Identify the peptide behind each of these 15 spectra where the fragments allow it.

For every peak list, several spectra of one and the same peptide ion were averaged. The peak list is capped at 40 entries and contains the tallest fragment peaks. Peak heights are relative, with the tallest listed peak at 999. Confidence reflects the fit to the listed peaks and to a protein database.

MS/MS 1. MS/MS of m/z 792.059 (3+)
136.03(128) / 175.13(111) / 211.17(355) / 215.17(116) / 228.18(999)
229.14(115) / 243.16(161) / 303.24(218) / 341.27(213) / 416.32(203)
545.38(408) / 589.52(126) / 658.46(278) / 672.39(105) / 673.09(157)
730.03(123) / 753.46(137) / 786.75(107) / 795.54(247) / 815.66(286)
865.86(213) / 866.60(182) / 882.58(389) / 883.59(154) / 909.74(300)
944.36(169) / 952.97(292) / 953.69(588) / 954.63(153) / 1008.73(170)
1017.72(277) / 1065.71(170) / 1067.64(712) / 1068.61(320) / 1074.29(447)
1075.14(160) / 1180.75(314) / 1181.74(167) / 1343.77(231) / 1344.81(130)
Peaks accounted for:
175.13  y1
303.24  y3
416.32  y4
545.38  y5
658.46  y6
795.54  y7
882.58  y8
953.69  y9
1067.64  y10
1180.75  y11
1343.77  y12
672.39  y12++
730.03  y13++
815.66  y15++
865.86  y16++
909.74  y17++
952.97  y18++
1017.72  y19++
1074.29  y20++
228.18  b2
341.27  b3
215.17  y2-NH3
1008.73  y19-H2O++
211.17  b2-NH3
136.03  imm. Y
883.59  y8 isotope
954.63  y9 isotope
1068.61  y10 isotope
1181.74  y11 isotope
1344.81  y12 isotope
Peptide: VQLESSTGNDYINASHIEIAGR (very high)

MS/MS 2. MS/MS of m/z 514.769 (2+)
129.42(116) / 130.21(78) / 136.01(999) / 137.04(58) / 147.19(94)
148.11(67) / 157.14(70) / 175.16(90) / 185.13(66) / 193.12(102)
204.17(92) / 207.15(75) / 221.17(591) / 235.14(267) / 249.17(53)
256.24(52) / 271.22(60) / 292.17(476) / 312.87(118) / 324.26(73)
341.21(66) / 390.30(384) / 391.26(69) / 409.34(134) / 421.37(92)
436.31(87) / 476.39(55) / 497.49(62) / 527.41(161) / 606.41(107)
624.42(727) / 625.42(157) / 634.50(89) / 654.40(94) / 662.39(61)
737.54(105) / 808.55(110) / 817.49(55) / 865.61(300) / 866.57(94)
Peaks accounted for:
147.19  y1
204.17  y2
390.30  y3
527.41  y4
624.42  y5
312.87  y5++
737.54  y6
808.55  y7
865.61  y8
221.17  b2
292.17  b3
606.41  y5-H2O
193.12  a2
391.26  y3 isotope
625.42  y5 isotope
866.57  y8 isotope
Peptide: YGAIPHWGK (very high)

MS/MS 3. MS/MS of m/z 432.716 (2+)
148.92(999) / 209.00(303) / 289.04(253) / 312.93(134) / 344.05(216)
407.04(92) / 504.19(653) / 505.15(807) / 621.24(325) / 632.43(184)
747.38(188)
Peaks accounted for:
621.24  y6
747.38  y8-H2O
312.93  b4-H2O
Peptide: VSGSGVC[Carbamidomethyl]AK (low)

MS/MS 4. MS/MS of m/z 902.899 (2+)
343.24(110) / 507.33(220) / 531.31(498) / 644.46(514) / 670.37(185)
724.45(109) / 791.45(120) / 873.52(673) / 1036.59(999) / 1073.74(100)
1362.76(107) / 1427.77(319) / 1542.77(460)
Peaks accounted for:
531.31  y5
644.46  y6
873.52  y8
1036.59  y9
1427.77  y12
1542.77  y13
Peptide: VYDYDLYNDLGDPDK (high)

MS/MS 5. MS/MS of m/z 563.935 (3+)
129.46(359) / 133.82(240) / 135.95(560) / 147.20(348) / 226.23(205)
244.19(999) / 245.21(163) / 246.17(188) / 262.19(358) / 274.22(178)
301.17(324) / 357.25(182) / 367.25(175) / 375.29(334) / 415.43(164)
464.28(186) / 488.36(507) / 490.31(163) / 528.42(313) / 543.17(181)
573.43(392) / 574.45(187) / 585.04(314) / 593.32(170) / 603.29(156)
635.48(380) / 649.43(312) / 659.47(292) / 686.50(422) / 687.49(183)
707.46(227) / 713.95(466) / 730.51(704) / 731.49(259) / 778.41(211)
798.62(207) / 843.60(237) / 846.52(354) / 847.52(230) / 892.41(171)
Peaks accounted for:
147.20  y1
262.19  y2
375.29  y3
488.36  y4
635.48  y5
798.62  y6
301.17  b2
464.28  b3
593.32  b4
707.46  b5
778.41  b6
892.41  b7
528.42  b8++
357.25  y3-H2O
649.43  b10-H2O++
Peptide: YHYENANYFLLDK (very high)

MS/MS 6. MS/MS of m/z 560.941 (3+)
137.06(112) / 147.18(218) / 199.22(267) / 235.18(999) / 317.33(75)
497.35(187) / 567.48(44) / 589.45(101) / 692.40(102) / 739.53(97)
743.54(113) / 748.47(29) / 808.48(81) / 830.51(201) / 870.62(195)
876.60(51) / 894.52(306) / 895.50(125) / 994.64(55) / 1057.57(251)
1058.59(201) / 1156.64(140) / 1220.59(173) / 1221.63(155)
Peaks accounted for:
147.18  y1
497.35  y5
894.52  y8
1057.57  y9
1220.59  y10
739.53  b12++
876.60  y8-H2O
235.18  a2
1156.64  a9
895.50  y8 isotope
1058.59  y9 isotope
1221.63  y10 isotope
Peptide: VYVVYYSM[Oxidation]YGHVGK (high)

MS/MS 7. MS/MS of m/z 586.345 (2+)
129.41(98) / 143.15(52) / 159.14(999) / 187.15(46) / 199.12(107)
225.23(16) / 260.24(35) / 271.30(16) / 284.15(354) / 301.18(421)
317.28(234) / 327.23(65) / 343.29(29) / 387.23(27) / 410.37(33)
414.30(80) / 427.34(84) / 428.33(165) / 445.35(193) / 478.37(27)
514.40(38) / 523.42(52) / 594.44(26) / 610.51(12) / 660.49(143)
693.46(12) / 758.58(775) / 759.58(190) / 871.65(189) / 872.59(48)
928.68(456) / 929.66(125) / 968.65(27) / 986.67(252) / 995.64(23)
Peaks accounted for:
260.24  y2
317.28  y3
445.35  y4
758.58  y7
871.65  y8
928.68  y9
301.18  b3
414.30  b4
427.34  y4-H2O
428.33  y4-NH3
968.65  y10-NH3
759.58  y7 isotope
872.59  y8 isotope
929.66  y9 isotope
Peptide: WGGLVTLQGLK (very high)

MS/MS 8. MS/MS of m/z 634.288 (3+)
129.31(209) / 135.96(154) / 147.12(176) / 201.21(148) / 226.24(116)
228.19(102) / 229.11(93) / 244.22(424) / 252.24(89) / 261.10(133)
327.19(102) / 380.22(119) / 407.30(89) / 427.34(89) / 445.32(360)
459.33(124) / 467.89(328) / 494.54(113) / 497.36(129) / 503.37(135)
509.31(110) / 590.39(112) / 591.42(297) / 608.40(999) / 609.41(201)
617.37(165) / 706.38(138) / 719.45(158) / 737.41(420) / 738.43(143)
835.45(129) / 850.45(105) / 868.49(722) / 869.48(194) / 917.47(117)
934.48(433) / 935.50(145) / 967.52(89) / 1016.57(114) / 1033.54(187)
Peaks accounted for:
147.12  y1
244.22  y2
445.32  y5
737.41  y7
868.49  y8
967.52  y9
934.48  b8
467.89  b8++
1033.54  b9
226.24  y2-H2O
427.34  y5-H2O
719.45  y7-H2O
850.45  y8-H2O
917.47  b8-NH3
201.21  a2
590.39  b5-H2O or y6-H2O
591.42  y6-NH3 or b5-NH3
608.40  y6 or b5
738.43  y7 isotope
869.48  y8 isotope
935.50  b8 isotope
Peptide: VENHQPNDVMEYGGSPK (low); VQ[Deamidated]NHQPNDVMEYGGSPK (very low); VQN[Deamidated]HQPNDVMEYGGSPK (very low); VQNHQ[Deamidated]PNDVMEYGGSPK (very low)

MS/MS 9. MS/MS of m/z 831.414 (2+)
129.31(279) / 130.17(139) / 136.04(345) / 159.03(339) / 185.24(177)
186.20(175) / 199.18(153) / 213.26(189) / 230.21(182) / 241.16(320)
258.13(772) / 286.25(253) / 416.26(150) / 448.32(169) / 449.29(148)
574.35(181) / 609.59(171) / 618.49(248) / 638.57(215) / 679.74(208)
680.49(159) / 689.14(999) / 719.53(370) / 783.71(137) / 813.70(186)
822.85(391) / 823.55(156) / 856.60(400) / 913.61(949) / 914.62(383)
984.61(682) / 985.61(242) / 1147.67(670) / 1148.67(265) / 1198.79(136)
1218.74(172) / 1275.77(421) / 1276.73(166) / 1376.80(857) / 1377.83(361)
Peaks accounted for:
448.32  y3
618.49  y5
719.53  y6
856.60  y7
913.61  y8
984.61  y9
1147.67  y10
574.35  y10++
1218.74  y11
1275.77  y12
638.57  y12++
1376.80  y13
689.14  y13++
286.25  b2
416.26  a4
822.85  prec-H2O++
136.04  imm. Y
914.62  y8 isotope
985.61  y9 isotope
1148.67  y10 isotope
1276.73  y12 isotope
1377.83  y13 isotope
Peptide: WVTGAYAGHTAVC[Carbamidomethyl]LR (very high)

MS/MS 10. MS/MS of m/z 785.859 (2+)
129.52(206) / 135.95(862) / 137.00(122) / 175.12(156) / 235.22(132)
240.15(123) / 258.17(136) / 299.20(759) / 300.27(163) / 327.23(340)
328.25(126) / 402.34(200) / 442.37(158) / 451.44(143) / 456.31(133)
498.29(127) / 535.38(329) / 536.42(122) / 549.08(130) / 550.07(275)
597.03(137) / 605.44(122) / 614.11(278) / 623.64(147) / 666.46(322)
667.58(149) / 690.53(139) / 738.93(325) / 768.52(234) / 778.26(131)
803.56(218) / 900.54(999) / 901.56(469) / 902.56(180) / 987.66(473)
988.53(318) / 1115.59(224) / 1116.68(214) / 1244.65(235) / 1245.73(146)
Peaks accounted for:
175.12  y1
535.38  y4
666.46  y5
803.56  y6
402.34  y6++
900.54  y7
987.66  y8
1115.59  y9
1244.65  y10
327.23  b2
456.31  b3
768.52  b6
614.11  y10-H2O++
299.20  a2
536.42  y4 isotope
667.58  y5 isotope
901.56  y7 isotope
988.53  y8 isotope
1245.73  y10 isotope
Peptide: YYEQSPHMFVNR (very high)

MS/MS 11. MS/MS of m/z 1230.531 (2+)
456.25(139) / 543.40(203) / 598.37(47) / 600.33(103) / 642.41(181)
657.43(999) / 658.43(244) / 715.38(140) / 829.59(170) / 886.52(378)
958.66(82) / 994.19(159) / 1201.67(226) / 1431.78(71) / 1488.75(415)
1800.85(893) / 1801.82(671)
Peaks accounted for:
657.43  y6
829.59  y8
886.52  y9
1201.67  y12
1431.78  y14
1488.75  y15
1800.85  y18
994.19  y19++
543.40  y5-NH3
456.25  b5-H2O
642.41  b6-H2O
658.43  y6 isotope
1801.82  y18 isotope
Peptide: VSETGWPSQGDDDEAGATPENAAR (high)

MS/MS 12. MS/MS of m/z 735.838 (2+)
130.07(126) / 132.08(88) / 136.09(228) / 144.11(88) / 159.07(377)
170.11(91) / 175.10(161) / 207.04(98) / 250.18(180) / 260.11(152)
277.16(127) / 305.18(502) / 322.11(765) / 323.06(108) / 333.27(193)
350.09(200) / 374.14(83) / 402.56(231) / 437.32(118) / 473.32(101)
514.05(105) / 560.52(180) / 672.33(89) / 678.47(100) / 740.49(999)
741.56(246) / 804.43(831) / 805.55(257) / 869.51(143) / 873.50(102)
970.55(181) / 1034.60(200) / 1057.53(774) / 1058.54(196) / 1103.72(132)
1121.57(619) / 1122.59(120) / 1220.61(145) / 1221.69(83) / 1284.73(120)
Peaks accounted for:
175.10  y1
473.32  y4
560.52  y5
804.43  y7
1034.60  y9
1121.57  y10
1284.73  y11
350.09  b2
437.32  b3
322.11  a2
136.09  imm. Y
805.55  y7 isotope
1122.59  y10 isotope
Peptide: WYSTEPM[Oxidation]SGQLR (very high)

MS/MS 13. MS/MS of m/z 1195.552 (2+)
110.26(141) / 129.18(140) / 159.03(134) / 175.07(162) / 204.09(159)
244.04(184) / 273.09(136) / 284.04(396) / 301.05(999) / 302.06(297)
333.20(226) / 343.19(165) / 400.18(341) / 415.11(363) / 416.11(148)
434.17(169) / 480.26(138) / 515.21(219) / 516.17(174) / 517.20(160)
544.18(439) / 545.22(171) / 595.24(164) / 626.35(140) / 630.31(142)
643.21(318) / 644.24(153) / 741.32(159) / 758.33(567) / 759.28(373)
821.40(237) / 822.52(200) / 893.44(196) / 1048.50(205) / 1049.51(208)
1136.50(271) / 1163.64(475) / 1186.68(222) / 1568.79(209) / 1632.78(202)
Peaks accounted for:
333.20  y2
434.17  y3
893.44  y7
1632.78  y14
301.05  b2
415.11  b3
544.18  b4
643.21  b5
758.33  b6
1568.79  b14
129.18  y1-H2O
626.35  b5-NH3
741.32  b6-NH3
273.09  a2
1186.68  prec-H2O++
110.26  imm. H
159.03  imm. W
545.22  b4 isotope
644.24  b5 isotope
Peptide: YHNEVDPDEVN[Deamidated]ALAQLM[Oxidation]TWK (high)

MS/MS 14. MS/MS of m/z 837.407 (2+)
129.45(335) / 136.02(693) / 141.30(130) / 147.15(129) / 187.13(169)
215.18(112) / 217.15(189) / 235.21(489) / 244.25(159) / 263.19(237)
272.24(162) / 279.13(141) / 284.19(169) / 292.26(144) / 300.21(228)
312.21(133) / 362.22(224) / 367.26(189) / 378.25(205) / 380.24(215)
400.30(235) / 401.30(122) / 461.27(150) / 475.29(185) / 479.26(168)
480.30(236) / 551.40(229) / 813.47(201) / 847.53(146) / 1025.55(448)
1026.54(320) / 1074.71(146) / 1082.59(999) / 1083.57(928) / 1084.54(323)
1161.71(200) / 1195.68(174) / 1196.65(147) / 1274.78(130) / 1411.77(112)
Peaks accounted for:
147.15  y1
367.26  y3
480.30  y4
551.40  y5
813.47  y7
1025.55  y9
1082.59  y10
1195.68  y11
1411.77  y13
263.19  b2
378.25  b3
479.26  b4
292.26  y2-H2O
461.27  b4-H2O
235.21  a2
136.02  imm. Y
1026.54  y9 isotope
1196.65  y11 isotope
Peptide: VYDTLGPDFDALGYK (very high)

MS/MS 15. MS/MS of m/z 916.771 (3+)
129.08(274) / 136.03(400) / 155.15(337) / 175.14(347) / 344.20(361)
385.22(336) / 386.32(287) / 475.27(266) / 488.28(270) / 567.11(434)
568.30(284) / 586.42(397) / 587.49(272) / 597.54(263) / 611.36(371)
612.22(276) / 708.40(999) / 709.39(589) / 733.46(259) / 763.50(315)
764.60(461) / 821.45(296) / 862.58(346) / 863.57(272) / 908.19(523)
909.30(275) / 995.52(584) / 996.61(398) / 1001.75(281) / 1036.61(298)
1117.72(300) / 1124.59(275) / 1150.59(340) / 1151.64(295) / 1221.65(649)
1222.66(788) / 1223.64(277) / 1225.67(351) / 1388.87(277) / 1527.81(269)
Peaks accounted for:
611.36  y5
708.40  y6
821.45  y7
995.52  y9
1124.59  y10
1225.67  y11
586.42  b5
733.46  b6
862.58  b7
475.27  b8++
1036.61  b9
1222.66  b11
129.08  y1-H2O
709.39  y6 isotope
996.61  y9 isotope
1223.64  b11 isotope
Peptide: VVHHIFESSN[Deamidated]APGFTESSLPMDFAK (very high)

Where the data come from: Taxonomy: Zea mays. Fragmented using HCD. Low-resolution MS/MS; allow 0.5 m/z on fragment masses.